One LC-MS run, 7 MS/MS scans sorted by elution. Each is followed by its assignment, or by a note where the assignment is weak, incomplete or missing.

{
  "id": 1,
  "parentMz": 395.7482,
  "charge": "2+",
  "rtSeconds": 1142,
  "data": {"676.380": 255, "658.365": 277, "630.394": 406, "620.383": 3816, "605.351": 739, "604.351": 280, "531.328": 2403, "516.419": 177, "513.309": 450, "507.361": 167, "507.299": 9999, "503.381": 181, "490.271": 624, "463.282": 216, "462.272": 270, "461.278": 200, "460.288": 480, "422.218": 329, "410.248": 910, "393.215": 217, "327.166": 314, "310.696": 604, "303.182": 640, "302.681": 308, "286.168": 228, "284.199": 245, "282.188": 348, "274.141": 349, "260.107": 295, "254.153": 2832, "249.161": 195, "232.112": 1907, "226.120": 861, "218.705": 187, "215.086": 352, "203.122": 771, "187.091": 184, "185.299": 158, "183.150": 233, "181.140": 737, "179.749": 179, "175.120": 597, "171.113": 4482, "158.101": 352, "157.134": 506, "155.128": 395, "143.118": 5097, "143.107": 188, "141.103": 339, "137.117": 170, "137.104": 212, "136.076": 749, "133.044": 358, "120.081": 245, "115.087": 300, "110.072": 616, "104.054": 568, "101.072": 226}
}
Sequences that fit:
* AVLPQTR[Label:13C(6)] [very high]
PTMs: a heavy SILAC label on R7
Backbone bonds with an ion: 5 of 6
Labelled peaks:
- y1, 181.140
- y2, 282.188
- y3, 410.248
- y4, 507.299
- y4 2+, 254.153
- y5, 620.383
- y5 2+, 310.696
- b2, 171.113
- b3, 284.199
- y4-NH3, 490.271
- a2, 143.118
- int. PQ, 226.120
- int. PQT, 327.166
- immonium Q, 101.072

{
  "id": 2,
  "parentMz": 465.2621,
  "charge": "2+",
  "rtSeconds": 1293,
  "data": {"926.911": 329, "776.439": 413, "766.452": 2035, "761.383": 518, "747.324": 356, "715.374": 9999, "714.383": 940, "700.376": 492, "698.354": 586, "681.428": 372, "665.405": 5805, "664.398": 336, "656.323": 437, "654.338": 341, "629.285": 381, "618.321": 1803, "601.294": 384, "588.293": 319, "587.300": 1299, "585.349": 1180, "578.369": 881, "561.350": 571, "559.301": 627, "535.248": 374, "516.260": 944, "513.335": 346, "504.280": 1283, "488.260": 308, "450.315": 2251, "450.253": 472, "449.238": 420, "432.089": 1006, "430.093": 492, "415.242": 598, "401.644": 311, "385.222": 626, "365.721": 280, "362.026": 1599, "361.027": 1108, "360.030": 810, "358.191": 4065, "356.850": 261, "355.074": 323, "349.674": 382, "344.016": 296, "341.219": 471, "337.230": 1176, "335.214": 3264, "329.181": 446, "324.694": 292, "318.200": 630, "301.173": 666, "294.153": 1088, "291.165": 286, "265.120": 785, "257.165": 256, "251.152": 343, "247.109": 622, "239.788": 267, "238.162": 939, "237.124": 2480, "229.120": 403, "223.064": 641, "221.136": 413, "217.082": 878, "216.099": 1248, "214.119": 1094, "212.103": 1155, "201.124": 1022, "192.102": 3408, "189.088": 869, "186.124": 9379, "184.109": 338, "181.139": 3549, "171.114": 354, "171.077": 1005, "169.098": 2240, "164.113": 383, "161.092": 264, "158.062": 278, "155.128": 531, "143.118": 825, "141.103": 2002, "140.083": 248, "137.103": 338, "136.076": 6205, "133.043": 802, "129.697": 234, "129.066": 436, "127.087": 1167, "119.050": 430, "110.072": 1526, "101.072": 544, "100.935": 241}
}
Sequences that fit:
* YTSQIVGR[Label:13C(6)] [very high]
PTMs: a heavy SILAC label on R8
Backbone bonds with an ion: 7 of 7
Labelled peaks:
- y1, 181.139
- y2, 238.162
- y3, 337.230
- y4, 450.315
- y5, 578.369
- y6, 665.405
- y7, 766.452
- b2, 265.120
- y1-NH3, 164.113
- y2-NH3, 221.136
- y5-NH3, 561.350
- y6-NH3 2+, 324.694
- b2-H2O, 247.109
- a2, 237.124
- int. SQI, 329.181
- int. QIV, 341.219
- immonium Q, 101.072
- immonium Y, 136.076

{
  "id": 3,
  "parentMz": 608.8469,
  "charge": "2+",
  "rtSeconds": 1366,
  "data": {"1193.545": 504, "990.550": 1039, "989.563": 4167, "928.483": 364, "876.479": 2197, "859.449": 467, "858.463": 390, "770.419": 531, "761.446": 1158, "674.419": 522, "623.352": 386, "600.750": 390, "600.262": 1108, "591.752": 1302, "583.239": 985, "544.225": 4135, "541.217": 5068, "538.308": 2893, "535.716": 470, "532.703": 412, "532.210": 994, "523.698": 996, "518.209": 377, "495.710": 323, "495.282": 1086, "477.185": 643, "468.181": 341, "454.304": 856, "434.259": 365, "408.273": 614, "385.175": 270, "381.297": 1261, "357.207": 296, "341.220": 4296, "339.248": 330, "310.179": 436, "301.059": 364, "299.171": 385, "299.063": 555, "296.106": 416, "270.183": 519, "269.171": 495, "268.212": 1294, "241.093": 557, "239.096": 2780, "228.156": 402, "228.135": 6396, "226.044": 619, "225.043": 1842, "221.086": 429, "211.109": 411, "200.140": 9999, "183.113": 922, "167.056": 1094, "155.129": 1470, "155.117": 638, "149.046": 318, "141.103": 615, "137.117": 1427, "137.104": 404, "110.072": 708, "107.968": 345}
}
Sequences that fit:
* NILDSK[Label:13C(6)15N(2)]PTANK[Label:13C(6)15N(2)] [very high]
PTMs: a heavy SILAC label on K6 and a heavy SILAC label on K11
Backbone bonds with an ion: 7 of 10
Labelled peaks:
- y1, 155.129
- y2, 269.171
- y5, 538.308
- y6, 674.419
- y7, 761.446
- y8, 876.479
- y9, 989.563
- y9 2+, 495.282
- b2, 228.135
- b3, 341.220
- y1-H2O, 137.117
- y8-H2O, 858.463
- y8-NH3, 859.449
- b2-NH3, 211.109
- a2, 200.140

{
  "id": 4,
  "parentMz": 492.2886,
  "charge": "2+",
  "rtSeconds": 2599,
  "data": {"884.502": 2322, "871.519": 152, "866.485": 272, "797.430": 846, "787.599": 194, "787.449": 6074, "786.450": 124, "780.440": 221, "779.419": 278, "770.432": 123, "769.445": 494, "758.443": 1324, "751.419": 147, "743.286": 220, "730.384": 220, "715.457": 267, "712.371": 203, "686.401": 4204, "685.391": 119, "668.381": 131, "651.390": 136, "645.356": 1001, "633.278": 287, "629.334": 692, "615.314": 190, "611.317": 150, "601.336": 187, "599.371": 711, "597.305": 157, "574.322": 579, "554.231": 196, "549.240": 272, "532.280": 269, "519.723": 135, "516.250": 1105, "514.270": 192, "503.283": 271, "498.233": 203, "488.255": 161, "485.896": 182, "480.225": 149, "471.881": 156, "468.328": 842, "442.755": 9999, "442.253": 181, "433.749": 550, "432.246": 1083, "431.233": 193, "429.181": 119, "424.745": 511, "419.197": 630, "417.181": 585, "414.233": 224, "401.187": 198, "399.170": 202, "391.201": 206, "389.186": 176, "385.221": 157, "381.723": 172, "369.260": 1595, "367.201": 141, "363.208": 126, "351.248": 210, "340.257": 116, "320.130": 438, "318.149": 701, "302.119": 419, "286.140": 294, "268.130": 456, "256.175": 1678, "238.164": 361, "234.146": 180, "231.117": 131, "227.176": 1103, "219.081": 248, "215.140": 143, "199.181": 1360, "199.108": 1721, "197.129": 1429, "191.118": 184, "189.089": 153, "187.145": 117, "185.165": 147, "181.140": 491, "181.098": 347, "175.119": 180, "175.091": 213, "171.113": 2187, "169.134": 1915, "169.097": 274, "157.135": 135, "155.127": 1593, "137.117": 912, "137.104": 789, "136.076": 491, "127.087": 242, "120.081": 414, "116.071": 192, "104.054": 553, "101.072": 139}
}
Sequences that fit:
* VPTSMVLTK[Label:13C(6)15N(2)] [very high]
PTMs: a heavy SILAC label on K9
Backbone bonds with an ion: 8 of 8
Labelled peaks:
- y1, 155.127
- y2, 256.175
- y3, 369.260
- y4, 468.328
- y5, 599.371
- y6, 686.401
- y7, 787.449
- y8, 884.502
- y8 2+, 442.755
- b2, 197.129
- b5, 516.250
- b6, 615.314
- y1-H2O, 137.117
- y2-H2O, 238.164
- y3-H2O, 351.248
- y7-H2O, 769.445
- y7-H2O 2+, 385.221
- y8-H2O, 866.485
- y8-H2O 2+, 433.749
- b4-H2O, 367.201
- b6-H2O, 597.305
- a2, 169.134
- a5, 488.255
- int. PT-CO, 171.113
- int. PT-H2O, 181.098
- int. LT-CO, 187.145
- int. TS, 189.089
- int. PT, 199.108
- int. LT, 215.140
- int. SM, 219.081
- int. MV, 231.117
- int. PTS-H2O, 268.130
- int. PTS, 286.140
- int. TSM-H2O, 302.119
- int. SMV, 318.149
- int. TSM, 320.130
- int. PTSM, 417.181
- int. TSMV, 419.197
- int. SMVL, 431.233
- int. PTSMVL, 629.334
- immonium M, 104.054

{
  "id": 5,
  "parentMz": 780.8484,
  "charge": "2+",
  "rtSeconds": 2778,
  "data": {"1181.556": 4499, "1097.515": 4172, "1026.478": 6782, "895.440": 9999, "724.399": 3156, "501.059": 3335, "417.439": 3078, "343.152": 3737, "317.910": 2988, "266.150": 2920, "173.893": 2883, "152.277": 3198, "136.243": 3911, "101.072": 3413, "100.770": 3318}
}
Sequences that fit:
* MGQM[Oxidation]AMGGAMGINNR[Label:13C(6)] [low]
* M[Oxidation]GQMAMGGAMGINNR[Label:13C(6)] [very low]
Positional isomers that this scan does not fully resolve.
Labelled peaks (first sequence):
- y9, 895.440
- y10, 1026.478
- y11, 1097.515
- immonium Q, 101.072

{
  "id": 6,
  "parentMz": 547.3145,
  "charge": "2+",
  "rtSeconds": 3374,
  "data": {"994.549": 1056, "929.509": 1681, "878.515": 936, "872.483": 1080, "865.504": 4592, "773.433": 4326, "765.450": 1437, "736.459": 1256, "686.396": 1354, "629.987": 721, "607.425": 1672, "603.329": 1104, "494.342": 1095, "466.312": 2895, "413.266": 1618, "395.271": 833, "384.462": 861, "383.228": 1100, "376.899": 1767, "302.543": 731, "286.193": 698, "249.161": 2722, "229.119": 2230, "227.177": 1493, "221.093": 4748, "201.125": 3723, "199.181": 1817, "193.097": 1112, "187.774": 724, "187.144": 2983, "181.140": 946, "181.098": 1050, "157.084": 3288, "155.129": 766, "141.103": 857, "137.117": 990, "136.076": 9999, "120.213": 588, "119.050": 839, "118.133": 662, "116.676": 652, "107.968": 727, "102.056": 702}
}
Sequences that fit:
* VEEEIVTLR[Label:13C(6)] [very high]
PTMs: a heavy SILAC label on R9
Backbone bonds with an ion: 7 of 8
Labelled peaks:
- y1, 181.140
- y3, 395.271
- y4, 494.342
- y5, 607.425
- y6, 736.459
- y7, 865.504
- y8, 994.549
- b2, 229.119
- a2, 201.125
- immonium E, 102.056

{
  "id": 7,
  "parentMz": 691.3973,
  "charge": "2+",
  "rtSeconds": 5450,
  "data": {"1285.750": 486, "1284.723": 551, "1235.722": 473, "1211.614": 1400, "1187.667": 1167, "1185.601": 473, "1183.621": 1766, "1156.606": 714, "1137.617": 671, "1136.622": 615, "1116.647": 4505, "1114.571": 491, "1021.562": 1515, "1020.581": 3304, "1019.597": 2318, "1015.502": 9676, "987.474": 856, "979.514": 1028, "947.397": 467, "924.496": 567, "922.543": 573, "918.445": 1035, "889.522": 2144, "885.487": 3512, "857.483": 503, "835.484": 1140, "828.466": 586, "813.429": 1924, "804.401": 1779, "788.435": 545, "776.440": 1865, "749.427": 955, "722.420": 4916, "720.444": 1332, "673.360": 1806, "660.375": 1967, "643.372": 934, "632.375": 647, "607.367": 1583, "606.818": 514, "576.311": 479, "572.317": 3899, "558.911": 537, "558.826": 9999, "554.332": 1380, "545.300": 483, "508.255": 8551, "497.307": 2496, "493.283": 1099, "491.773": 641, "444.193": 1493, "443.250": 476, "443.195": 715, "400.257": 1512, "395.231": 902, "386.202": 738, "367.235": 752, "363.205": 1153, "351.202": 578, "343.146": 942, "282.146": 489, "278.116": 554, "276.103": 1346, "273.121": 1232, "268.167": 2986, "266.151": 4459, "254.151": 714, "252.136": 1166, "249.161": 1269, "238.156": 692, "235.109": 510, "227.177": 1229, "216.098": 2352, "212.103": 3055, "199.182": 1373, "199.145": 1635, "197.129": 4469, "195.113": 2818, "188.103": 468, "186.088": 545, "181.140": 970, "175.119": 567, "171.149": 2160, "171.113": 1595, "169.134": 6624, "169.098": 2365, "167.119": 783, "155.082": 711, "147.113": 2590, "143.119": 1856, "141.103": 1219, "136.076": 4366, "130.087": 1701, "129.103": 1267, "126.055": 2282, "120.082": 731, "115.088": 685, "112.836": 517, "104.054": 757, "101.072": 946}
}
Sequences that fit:
* PPAPPSLPAGPPGVK [very high]
PTMs: none
Backbone bonds with an ion: 11 of 14
Labelled peaks:
- y1, 147.113
- y4, 400.257
- y5, 497.307
- y6, 554.332
- y8, 722.420
- y10, 922.543
- y11, 1019.597
- y12, 1116.647
- y12 2+, 558.826
- y14, 1284.723
- b2, 195.113
- b3, 266.151
- b4, 363.205
- b7, 660.375
- b9, 828.466
- b10, 885.487
- b13, 1136.622
- y1-H2O, 129.103
- y1-NH3, 130.087
- a2, 167.119
- a3, 238.156
- a7, 632.375
- int. GPP, 252.136
- int. PGV, 254.151
- int. PPS, 282.146
- int. PPGV, 351.202
- int. PPSL, 395.231
- b13 isotope, 1137.617

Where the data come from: Species: Homo sapiens. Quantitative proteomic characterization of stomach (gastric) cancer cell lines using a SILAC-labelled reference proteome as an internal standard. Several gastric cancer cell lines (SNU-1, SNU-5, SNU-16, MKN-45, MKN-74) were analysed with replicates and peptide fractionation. Proteins were digested with trypsin. The mass spectrometer used was Q Exactive, with HCD as the fragmentation method.